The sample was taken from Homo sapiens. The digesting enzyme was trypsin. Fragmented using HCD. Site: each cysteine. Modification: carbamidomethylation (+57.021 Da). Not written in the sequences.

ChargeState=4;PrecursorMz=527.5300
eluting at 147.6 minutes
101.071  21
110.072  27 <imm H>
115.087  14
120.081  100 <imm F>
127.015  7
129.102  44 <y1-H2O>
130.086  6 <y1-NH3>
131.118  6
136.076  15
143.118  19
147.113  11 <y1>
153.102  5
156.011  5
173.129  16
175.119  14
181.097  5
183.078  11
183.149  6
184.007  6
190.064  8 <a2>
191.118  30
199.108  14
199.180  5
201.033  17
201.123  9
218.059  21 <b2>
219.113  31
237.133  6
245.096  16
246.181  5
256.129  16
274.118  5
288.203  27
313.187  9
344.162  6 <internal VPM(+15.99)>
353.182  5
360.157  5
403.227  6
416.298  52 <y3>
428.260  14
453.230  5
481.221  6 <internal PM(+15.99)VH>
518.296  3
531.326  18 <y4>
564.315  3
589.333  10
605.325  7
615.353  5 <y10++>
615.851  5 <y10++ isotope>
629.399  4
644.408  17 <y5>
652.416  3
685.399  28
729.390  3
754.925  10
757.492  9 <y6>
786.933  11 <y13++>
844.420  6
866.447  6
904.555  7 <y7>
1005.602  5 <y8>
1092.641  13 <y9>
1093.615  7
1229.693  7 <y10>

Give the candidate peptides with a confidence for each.
GCFAVPM(+15.99)VHSTFLIDLRK
Assignment confidence: highly likely, 90%
Competing matches: nothing close